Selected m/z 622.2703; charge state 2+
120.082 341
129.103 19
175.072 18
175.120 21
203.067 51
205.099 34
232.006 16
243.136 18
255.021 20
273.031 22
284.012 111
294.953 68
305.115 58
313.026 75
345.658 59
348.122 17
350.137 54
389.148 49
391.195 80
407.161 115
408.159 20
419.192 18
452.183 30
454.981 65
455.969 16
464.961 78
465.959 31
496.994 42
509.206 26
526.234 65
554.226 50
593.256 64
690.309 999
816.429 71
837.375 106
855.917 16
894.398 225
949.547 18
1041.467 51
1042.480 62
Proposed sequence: SDFGFPSDSER 0.99
Chemical formula: C53H74N14O21 | Monoisotopic mass: 1242.5153 Da | Precursor error: +8.6 ppm | Source protein: Circadian-associated transcriptional repressor (CIART, Q8N365) | Location: 26-36 | Taxon: Homo sapiens | Measured neutral mass: 1242.526 Da | Order not fixed by the main ion series: S1-D2, S7-D8, S9-E10
Annotation: 690.309 is y6+; 120.082 is F immonium; 894.398 is y8+; 407.161 is b4+; 837.375 is y7+; 391.195 is y3+; 526.234 is a5+; 593.256 is y5+; 345.658 is y6++; 350.137 is b3+; 203.067 is b2+; 1041.467 is y9+; 554.226 is b5+; 389.148 is b4-H2O+; 205.099 is internal FG; 175.120 is y1+; 419.192 is y7++; 175.072 is a2+

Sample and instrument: The sample comes from Homo sapiens. Fragmentation type: HCD.